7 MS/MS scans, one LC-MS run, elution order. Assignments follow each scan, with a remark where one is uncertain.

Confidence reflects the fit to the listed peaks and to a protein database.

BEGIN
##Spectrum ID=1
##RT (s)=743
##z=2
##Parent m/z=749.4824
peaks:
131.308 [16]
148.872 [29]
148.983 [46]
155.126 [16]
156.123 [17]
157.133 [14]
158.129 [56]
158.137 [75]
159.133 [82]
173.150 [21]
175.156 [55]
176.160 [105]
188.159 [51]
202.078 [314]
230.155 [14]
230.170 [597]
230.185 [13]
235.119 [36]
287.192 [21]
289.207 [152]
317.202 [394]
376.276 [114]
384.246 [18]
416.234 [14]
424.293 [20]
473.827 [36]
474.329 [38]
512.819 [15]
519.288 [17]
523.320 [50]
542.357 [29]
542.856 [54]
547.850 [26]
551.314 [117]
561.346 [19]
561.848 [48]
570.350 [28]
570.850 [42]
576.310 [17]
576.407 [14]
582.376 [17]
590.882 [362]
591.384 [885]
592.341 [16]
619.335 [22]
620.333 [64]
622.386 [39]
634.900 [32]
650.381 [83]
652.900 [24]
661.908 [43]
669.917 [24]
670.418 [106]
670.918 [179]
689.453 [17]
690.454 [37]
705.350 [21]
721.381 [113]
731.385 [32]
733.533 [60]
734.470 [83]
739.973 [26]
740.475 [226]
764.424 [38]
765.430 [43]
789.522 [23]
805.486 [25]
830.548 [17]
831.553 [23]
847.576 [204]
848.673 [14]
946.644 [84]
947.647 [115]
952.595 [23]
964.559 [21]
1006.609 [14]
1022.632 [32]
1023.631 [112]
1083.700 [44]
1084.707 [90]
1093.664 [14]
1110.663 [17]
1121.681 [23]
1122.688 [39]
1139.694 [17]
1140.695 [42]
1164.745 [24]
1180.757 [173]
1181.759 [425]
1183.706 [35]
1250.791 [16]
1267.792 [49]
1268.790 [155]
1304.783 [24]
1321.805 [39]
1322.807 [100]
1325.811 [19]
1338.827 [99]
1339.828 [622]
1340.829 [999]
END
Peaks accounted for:
y1	376.28
y2	733.53
y3	847.58
y4	946.64
y4++	473.83
y5	1083.70
y5++	542.36
y6	1180.76
y6++	590.88
b1	317.20
b3	551.31
b4	650.38
b5	764.42
b6	1121.68
b6++	561.35
y3-NH3	830.55
a1	289.21
a3	523.32
a4	622.39
prec-H2O++	739.97
PHVNK[TMT6plex] internal	805.49
cleaved tag	230.17
y4++ isotope	474.33
y5++ isotope	542.86
b6++ isotope	561.85
y6++ isotope	591.38
prec-H2O++ isotope	740.48
b5 isotope	765.43
y3-NH3 isotope	831.55
y4 isotope	947.65
y5 isotope	1084.71
b6 isotope	1122.69
y6 isotope	1181.76
Shortlist:
1. [TMT6plex]-SPHVNK[TMT6plex]K[TMT6plex] at M+1 (very high)
Modifications: a TMT 6/10/11-plex tag on the N-terminus, a TMT 6/10/11-plex tag on K6 and a TMT 6/10/11-plex tag on K7
Explained intensity: 51%
Source protein: Small ribosomal subunit protein uS10 (rpsJ, A0A0N0ZUR8)

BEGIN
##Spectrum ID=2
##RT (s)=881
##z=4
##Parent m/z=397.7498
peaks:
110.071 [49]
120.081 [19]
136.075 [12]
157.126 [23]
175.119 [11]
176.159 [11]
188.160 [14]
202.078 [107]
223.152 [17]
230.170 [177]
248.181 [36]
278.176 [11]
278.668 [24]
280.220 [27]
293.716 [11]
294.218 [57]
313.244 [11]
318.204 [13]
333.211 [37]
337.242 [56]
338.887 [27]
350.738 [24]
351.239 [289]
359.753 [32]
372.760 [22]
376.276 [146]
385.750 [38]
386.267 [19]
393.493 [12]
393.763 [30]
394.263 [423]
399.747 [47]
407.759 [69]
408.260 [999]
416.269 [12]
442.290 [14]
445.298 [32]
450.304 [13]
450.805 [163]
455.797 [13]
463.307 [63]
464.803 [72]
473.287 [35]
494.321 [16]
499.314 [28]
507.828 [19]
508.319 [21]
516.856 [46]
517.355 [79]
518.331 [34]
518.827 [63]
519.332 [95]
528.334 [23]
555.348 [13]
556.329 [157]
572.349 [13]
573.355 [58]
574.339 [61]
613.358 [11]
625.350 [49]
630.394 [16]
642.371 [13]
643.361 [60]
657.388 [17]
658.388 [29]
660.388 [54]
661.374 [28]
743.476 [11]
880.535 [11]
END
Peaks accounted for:
y1	376.28
y2	445.30
y2++	223.15
y3	573.36
y4	660.39
b1++	294.22
b2++	351.24
b3++	408.26
b4++	464.80
b5++	508.32
b6++	572.35
y3-H2O	555.35
y3-NH3	556.33
y3-H2O++	278.18
y3-NH3++	278.67
y4-H2O	642.37
y4-NH3	643.36
b3-NH3++	399.75
b4-H2O++	455.80
b5-H2O++	499.31
prec-NH3++++	393.49
cleaved tag	230.17
Shortlist:
1. [TMT6plex]-K[TMT6plex]NNLSQS[Dehydrated]K[TMT6plex] (moderate)
2. [TMT6plex]-K[TMT6plex]NNLS[Dehydrated]QSK[TMT6plex] (very low)
The site of the modification is ambiguous.
Source protein: Large ribosomal subunit protein bL21 (rplU, A0A411DPG2)

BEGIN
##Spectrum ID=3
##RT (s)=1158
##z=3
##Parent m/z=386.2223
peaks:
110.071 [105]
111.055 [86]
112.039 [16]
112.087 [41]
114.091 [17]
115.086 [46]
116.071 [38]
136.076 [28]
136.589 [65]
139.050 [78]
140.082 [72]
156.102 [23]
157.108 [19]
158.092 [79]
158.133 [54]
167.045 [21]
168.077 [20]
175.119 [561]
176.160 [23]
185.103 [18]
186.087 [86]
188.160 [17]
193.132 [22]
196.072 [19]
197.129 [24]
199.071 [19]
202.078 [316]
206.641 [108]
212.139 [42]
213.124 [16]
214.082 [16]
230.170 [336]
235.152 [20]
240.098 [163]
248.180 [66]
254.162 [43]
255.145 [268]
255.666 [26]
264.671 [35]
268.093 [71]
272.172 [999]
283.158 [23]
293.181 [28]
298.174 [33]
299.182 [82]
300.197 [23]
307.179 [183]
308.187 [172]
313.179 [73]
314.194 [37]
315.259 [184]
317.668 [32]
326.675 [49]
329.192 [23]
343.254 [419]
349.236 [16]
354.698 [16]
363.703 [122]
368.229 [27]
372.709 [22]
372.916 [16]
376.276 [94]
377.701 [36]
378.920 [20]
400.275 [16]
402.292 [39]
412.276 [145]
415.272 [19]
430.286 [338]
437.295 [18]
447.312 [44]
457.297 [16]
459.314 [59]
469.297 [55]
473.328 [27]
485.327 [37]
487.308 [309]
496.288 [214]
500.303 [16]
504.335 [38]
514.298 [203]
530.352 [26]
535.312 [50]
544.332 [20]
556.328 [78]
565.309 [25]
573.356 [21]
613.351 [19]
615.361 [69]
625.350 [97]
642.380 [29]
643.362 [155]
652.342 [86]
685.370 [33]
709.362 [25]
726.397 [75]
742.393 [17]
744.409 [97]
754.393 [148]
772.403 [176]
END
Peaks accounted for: none
Shortlist: no reliable match

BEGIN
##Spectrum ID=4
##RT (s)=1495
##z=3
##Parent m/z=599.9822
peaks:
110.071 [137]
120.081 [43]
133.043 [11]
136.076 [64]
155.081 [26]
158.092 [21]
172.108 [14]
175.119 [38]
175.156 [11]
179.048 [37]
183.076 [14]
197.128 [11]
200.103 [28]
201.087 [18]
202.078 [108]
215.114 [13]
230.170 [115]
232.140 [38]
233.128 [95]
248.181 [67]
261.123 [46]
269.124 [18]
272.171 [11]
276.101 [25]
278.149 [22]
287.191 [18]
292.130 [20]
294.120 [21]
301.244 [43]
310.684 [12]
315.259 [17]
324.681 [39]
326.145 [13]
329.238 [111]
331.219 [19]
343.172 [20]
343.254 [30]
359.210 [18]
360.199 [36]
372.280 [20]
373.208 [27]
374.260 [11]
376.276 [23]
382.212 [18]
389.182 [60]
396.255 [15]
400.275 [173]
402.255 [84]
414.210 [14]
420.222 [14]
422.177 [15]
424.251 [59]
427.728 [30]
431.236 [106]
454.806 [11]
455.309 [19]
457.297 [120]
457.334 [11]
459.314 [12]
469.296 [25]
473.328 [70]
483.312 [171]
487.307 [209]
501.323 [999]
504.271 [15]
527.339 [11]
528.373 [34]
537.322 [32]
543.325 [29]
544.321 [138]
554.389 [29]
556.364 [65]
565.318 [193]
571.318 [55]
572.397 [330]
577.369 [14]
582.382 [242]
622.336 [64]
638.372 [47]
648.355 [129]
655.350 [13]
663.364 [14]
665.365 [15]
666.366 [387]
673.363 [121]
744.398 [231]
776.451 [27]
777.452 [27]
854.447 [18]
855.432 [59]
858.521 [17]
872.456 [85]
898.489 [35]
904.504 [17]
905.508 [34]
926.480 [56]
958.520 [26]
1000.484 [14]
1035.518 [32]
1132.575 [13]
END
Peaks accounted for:
y1	175.12
y2	232.14
y3	360.20
y4	431.24
y5	544.32
y6	673.36
y7	744.40
y8	872.46
y9	1035.52
y10	1132.58
b1	331.22
b2	402.26
b3	565.32
b4	666.37
b6	926.48
y1-NH3	158.09
y2-NH3	215.11
y3-NH3	343.17
y4-NH3	414.21
y6-H2O	655.35
y8-H2O	854.45
y8-NH3	855.43
y8-H2O++	427.73
b4-H2O	648.36
a2	374.26
a3	537.32
a4	638.37
a6	898.49
PYQ internal	389.18
Y immonium	136.08
cleaved tag	230.17
Shortlist:
1. [TMT6plex]-TAYTPYQAEIAQGR (very high)
Modifications: a TMT 6/10/11-plex tag on the N-terminus
Precursor error: -0.7 ppm
Explained intensity: 35%
Peptide ends: one end was not made by the enzyme

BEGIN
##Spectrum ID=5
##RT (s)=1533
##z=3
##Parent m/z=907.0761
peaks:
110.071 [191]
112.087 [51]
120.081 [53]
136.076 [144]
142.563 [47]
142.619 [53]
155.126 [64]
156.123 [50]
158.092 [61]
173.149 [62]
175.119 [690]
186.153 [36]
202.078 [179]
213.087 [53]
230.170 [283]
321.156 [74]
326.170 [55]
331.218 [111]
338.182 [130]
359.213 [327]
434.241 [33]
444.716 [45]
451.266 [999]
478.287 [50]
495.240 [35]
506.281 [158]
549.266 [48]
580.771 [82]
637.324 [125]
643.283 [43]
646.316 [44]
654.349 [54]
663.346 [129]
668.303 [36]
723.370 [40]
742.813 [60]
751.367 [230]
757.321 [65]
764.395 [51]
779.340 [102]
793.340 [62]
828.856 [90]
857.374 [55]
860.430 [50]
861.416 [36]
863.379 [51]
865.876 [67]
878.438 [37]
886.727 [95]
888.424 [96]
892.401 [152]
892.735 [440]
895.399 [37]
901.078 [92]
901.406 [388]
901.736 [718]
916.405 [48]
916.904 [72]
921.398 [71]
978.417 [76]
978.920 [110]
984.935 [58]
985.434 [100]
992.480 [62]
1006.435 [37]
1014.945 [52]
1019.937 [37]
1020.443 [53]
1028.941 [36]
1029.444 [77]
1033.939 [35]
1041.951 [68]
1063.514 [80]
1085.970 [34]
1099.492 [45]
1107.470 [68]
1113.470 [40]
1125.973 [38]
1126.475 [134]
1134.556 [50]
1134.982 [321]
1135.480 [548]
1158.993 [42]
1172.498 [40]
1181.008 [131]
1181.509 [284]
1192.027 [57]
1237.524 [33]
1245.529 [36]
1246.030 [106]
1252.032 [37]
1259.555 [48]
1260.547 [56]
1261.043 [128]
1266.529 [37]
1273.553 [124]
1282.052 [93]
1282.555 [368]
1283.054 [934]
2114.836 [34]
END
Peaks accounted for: none
Shortlist: unassigned

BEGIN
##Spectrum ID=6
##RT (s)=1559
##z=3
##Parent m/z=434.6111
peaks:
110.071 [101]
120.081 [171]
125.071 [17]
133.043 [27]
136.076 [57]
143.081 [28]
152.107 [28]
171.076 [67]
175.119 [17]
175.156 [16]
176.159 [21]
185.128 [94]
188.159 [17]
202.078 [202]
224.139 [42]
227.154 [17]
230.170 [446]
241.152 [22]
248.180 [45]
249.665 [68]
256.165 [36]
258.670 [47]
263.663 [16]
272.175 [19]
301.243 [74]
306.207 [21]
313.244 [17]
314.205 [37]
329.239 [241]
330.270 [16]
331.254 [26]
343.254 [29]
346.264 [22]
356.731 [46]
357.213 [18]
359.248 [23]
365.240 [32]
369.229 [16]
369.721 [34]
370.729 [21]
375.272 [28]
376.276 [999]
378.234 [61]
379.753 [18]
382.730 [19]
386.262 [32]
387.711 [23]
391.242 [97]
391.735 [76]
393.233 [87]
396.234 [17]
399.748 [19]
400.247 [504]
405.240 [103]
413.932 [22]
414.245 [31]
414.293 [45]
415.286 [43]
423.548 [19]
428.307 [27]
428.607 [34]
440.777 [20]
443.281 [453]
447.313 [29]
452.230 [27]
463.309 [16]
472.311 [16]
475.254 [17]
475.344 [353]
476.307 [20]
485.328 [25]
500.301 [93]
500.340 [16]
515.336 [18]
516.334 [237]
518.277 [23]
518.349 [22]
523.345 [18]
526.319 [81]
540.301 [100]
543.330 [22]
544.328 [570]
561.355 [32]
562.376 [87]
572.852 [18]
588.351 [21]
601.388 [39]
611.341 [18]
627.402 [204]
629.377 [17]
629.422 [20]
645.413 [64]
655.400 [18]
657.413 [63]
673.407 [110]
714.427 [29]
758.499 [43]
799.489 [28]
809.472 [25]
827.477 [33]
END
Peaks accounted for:
y1	376.28
y2	475.34
y3	562.38
y4	645.41
y5	758.50
y5++	379.75
b1	329.24
b2	443.28
b3	544.33
b4	657.41
b6	827.48
y1-NH3	359.25
y4-H2O	627.40
y4-H2O++	314.21
b3-H2O	526.32
b6-H2O	809.47
a1	301.24
a2	415.29
a3	516.33
a4	629.42
a6	799.49
prec-H2O+++	428.61
T[Dehydrated]S-CO internal	143.08
T[Dehydrated]S internal	171.08
cleaved tag	230.17
Shortlist:
1. [TMT6plex]-VNTLT[Dehydrated]SVK[TMT6plex] (high)
Modifications: a TMT 6/10/11-plex tag on the N-terminus, dehydration on T5 and a TMT 6/10/11-plex tag on K8
Precursor error: -0.4 ppm
Explained intensity: 56%
Source protein: Nucleotide sugar dehydrogenase (EG352_10415, A0AAD1DV82)

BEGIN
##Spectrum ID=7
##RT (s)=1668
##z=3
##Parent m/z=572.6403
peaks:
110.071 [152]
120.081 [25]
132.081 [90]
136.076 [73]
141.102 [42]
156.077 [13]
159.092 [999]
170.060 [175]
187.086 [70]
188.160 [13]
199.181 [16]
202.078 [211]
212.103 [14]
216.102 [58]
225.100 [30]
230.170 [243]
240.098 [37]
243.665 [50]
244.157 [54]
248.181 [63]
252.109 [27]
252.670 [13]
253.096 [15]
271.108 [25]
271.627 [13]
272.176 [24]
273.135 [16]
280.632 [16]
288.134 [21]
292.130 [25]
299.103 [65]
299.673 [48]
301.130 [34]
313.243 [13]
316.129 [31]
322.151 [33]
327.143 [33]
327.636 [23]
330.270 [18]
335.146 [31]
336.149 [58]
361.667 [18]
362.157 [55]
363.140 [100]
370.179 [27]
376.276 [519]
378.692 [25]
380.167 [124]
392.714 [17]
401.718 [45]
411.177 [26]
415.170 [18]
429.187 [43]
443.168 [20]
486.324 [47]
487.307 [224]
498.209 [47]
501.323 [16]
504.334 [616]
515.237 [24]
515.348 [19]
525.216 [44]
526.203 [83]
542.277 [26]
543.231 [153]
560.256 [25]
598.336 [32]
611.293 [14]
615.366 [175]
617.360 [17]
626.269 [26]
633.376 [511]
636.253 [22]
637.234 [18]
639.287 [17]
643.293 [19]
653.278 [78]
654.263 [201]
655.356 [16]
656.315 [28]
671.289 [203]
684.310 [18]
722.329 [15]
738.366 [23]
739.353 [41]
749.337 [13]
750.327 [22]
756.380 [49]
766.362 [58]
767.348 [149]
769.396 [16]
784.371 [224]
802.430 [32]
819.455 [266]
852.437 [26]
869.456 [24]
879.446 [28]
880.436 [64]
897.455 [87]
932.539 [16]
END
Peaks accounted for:
y1	376.28
y2	504.33
y2++	252.67
y3	633.38
y4	819.46
y5	932.54
b3	380.17
b4	543.23
b5	671.29
b5++	336.15
b6	784.37
b7	897.46
b8++	542.28
y2-H2O	486.32
y2-NH3	487.31
y2-NH3++	244.16
y3-H2O	615.37
y4-NH3	802.43
y4-NH3++	401.72
b2-H2O	225.10
b3-H2O	362.16
b3-NH3	363.14
b4-H2O	525.22
b4-NH3	526.20
b5-H2O	653.28
b5-NH3	654.26
b5-H2O++	327.14
b5-NH3++	327.64
b6-H2O	766.36
b6-NH3	767.35
b7-H2O	879.45
b7-NH3	880.44
a4	515.24
a5	643.29
a6	756.38
a7	869.46
NH internal	252.11
HY-CO internal	273.14
WE-CO internal	288.13
YQ internal	292.13
HY internal	301.13
WE internal	316.13
NHY internal	415.17
HYQ internal	429.19
H immonium	110.07
Y immonium	136.08
W immonium	159.09
cleaved tag	230.17
Shortlist:
1. QNHYQLLWEQK[TMT6plex] (very high)
Modifications: a TMT 6/10/11-plex tag on K11
Precursor error: -0.2 ppm
Explained intensity: 78%

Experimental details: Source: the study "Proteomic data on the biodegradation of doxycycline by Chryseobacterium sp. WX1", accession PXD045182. Sampled organism(s): Chryseobacterium sp. P567. Peptides were generated by digestion with trypsin. Instrument: Orbitrap Exploris 480 (fragmentation by HCD).